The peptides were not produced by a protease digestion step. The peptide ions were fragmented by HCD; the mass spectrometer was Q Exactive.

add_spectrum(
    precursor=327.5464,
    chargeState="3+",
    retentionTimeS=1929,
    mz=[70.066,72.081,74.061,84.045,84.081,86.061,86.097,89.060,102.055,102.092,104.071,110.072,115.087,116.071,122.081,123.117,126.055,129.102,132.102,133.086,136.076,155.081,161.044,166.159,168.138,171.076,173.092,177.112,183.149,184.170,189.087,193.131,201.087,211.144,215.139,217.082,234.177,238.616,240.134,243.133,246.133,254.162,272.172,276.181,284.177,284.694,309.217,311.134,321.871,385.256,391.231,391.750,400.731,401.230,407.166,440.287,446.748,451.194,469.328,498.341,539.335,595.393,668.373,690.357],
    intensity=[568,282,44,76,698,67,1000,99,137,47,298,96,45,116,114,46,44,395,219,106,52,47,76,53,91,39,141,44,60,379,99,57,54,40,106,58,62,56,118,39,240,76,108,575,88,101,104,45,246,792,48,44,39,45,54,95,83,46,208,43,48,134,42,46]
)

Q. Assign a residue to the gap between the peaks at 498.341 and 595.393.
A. Here the gap is 97.052, a match for proline (P) with its residue mass of 97.053.

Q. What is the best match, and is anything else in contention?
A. KEKPLPRL
P(correct): 99%

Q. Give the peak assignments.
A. y1 132.102 | y3 385.256 | y3^2+ 193.131 | y4 498.341 | y5 595.393 | b2-H2O 240.134 | parent-NH3^3+ 321.871 | imm. P 70.066 | imm. E-H2O 84.045 | imm. K-NH3 84.081 | imm. L/I 86.097 | imm. E 102.055

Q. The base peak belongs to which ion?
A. m/z 86.097: imm. L/I, the immonium ion of leucine or isoleucine.